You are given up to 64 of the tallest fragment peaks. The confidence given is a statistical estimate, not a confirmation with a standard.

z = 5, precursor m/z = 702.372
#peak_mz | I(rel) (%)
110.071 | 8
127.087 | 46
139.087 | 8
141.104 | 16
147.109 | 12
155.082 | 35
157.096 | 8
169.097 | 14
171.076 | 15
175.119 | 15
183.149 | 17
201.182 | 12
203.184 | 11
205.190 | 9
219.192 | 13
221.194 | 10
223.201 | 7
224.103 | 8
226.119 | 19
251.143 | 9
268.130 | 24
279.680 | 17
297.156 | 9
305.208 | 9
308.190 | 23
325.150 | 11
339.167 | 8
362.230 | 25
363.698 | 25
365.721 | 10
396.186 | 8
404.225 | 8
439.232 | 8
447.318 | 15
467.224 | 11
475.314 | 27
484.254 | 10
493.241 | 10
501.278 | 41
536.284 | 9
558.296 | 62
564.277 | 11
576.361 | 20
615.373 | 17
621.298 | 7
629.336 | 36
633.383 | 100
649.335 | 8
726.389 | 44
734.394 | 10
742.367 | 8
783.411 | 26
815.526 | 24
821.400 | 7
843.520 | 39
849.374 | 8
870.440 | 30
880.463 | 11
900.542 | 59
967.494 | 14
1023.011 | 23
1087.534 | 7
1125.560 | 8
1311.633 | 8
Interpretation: [iTRAQ8plex]-GLTGPIGPP[Oxidation]GP[Oxidation]AGAP[Oxidation]GDK[iTRAQ8plex]GETGPSGPAGPTGAR (confidence 20%) / [iTRAQ8plex]-GLTGPIGP[Oxidation]P[Oxidation]GPAGAP[Oxidation]GDK[iTRAQ8plex]GETGPSGPAGPTGAR (confidence 20%)
The peaks do not settle the modification site.
Neutral mass: 3506.824 Da
Fragment ions (first sequence): 175.119 (y1), 404.225 (y4), 501.278 (y5), 251.143 (y5++), 558.296 (y6), 629.336 (y7), 726.389 (y8), 363.698 (y8++), 783.411 (y9), 870.440 (y10), 967.494 (y11), 484.254 (y11++), 1125.560 (y13), 1311.633 (y15), 362.230 (b1), 475.314 (b2), 576.361 (b3), 633.383 (b4), 843.520 (b6), 900.542 (b7), 615.373 (b4-H2O), 447.318 (a2), 815.526 (a6), 127.087 (internal-GP-CO), 141.104 (internal-PA-CO), 155.082 (internal-GP), 169.097 (internal-PA), 171.076 (internal-P[Oxidation]G), 226.119 (internal-GPA), 268.130 (internal-GPP[Oxidation]), 325.150 (internal-GPP[Oxidation]G), 339.167 (internal-PSGP), 467.224 (internal-PSGPAG), 734.394 (internal-DK[iTRAQ8plex]GE)

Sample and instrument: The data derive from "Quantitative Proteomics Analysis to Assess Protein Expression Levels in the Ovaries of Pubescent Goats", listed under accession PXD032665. The material is from Capra hircus. Sample conditions: strain: Anhui white goat; material: ovary; itraq mix: prepubertal and pubertal ovaries. Protease used: trypsin. For these measurements the instrument was Q Exactive HF.